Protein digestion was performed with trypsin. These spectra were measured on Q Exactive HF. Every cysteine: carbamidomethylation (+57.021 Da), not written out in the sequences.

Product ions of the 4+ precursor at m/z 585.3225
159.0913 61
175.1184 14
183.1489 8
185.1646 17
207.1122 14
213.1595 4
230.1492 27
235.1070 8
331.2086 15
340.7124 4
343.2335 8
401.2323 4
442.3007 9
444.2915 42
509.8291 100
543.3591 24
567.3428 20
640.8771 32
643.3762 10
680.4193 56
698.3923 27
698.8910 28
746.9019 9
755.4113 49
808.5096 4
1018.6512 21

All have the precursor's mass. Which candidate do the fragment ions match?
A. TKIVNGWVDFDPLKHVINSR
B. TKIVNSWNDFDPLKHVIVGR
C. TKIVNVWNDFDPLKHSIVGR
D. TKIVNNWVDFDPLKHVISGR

TKIVNSWNDFDPLKHVIVGR, choice B. Matched b and y ion counts: 4 for A, 17 for B, 6 for C and 4 for D.

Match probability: 99%
Annotated peaks:
y1 175.1184
y3 331.2086
y4 444.2915
y5 543.3591
y6 680.4193
y6^2 340.7124
y7 808.5096
y9 1018.6512
y9^2 509.8291
y10^2 567.3428
y11^2 640.8771
y12^2 698.3923
y13^2 755.4113
b2 230.1492
b3 343.2335
b4 442.3007
b6 643.3762
y13-NH3^2 746.9019
internal-IV-CO 185.1646
internal-IV 213.1595
immonium W 159.0913
y12^2+i 698.8910